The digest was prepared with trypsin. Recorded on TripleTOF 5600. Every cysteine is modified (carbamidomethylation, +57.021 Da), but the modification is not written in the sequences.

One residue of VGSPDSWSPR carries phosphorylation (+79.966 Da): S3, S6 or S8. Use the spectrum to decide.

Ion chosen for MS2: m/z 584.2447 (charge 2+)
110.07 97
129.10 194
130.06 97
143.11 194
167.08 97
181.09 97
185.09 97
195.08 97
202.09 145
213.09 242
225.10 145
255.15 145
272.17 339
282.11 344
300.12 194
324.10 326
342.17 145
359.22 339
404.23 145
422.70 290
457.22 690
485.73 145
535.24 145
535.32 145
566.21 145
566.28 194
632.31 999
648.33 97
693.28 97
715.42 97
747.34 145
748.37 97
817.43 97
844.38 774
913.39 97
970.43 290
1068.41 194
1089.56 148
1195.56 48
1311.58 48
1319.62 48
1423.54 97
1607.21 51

b(3) at 324.10, y(5) at 632.31 and y(7) at 844.38 will fit S3 but will not fit S6. Judged by b(3) at 324.10, y(5) at 632.31 and y(7) at 844.38, the fit is to S3 and not to S8. The modification is on S3: VGS[Phospho]PDSWSPR.

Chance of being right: 0.99
Interpreted peaks:
272.17,y(2)
632.31,y(5)
747.34,y(6)
844.38,y(7)
422.70,y(7)^2
1068.41,y(9)
324.10,b(3)
342.17,y(3)-NH3
457.22,y(8)-H3PO4^2
970.43,y(9)-H3PO4
485.73,y(9)-H3PO4^2
129.10,a(2)